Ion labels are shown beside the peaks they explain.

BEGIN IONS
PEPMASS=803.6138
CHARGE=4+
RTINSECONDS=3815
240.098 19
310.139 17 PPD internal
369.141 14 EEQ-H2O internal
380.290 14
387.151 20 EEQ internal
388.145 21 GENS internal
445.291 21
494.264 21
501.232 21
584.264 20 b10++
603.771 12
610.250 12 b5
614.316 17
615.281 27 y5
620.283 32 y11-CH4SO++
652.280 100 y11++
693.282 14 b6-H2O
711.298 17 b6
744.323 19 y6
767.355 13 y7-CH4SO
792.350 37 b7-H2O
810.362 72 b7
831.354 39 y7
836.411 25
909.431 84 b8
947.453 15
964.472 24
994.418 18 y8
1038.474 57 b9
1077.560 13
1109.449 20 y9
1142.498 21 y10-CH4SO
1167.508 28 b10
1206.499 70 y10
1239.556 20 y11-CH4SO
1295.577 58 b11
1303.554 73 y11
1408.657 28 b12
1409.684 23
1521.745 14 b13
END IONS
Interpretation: DIDHETVVEEQIIGENSPPDYSEYM[Oxidation]TGK
Chance of being right: 99%
Elemental formula: C137H207N33O54S | Monoisotopic mass: 3210.4187 Da | Residues whose order the peaks leave open: D1-E5, G14-S17, Y24-K28

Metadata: Sample organism: Homo sapiens. Sample details: strain: U2OS; extract: His10-SUMO-2 conjugate purification (denaturing). Proteins were proteolysed with trypsin. Tandem mass spectra were obtained by HCD.